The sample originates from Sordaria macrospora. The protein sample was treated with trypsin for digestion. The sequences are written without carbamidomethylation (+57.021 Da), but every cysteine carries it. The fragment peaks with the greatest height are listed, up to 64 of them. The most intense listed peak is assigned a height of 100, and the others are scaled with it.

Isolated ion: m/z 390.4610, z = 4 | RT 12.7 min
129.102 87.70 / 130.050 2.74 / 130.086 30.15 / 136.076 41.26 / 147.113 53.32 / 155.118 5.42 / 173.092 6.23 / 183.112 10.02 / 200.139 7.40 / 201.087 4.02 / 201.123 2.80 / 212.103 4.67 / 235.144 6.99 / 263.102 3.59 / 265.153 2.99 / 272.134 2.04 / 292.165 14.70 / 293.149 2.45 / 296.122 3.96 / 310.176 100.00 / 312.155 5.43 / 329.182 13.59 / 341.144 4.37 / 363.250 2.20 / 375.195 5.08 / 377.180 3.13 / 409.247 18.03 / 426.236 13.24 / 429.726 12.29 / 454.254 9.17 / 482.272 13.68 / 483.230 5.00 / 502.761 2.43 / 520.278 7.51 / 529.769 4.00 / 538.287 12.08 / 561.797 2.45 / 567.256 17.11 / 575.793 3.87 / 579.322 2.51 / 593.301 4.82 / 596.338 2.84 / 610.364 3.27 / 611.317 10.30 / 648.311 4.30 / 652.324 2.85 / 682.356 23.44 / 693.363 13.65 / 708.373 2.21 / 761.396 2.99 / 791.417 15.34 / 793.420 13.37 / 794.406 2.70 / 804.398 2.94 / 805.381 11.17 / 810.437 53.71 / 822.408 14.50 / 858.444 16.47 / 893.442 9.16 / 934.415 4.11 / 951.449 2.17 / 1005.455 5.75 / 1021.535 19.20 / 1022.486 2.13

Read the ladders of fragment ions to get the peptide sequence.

The precursor is at m/z 390.4610, its charge is 4+, and its neutral mass is 1557.815 Da.

Start at 19.018 (water plus a proton) and follow the y series from the C-terminus:
y1 147.113: +128.095 = K
y2 310.176: +163.063 = Y
y3 409.247: +99.071 = V
y4 538.287: +129.040 = E
y5 652.324: +114.037 = N
Subtract the last y ion from the whole peptide (MH+): 906.50 = residues not identified by this step

Stepping through the b ions from the N-terminus, beginning from a proton (1.007):
b2 200.139: +199.132 = maybe A + K; order not shown
b3 329.182: +129.043 = E
b4 426.236: +97.054 = P
b(n) 810.437: +384.201 = residues not identified by this step
b(n) 1021.535: +211.098 = maybe N + P; order not shown

From b 810.437, y 652.324 and the neutral mass: 97.07 = P

Combined: {199.132}EP{384.201}PNEVYK. These steps give only the mass of each gap.

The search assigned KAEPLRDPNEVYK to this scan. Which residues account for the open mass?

The gap of 199.132 is KA, calculated 199.132.
The gap of 384.201 is LRD, calculated 384.212.
The peptide's calculated mass is 1557.815 Da.

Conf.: 0.99
Interpreted peaks: 129.102 y1-H2O, 130.086 y1-NH3, 136.076 Y immonium, 147.113 y1, 173.092 int(AE-CO), 183.112 b2-NH3, 200.139 b2, 201.087 int(AE), 212.103 int(PN), 272.134 int(RD), 292.165 y2-H2O, 293.149 y2-NH3, 310.176 y2, 312.155 b3-NH3, 329.182 b3, 341.144 int(PNE), 375.195 y6 2+, 409.247 y3, 426.236 b4, 454.254 b8 2+, 482.272 int(PLRD), 483.230 int(RDPN), 502.761 b9-NH3 2+, 520.278 y4-H2O, 538.287 y4, 575.793 b10 2+, 579.322 int(PLRDP), 652.324 y5, 693.363 int(PLRDPN), 793.420 b7-NH3, 810.437 b7, 1021.535 b9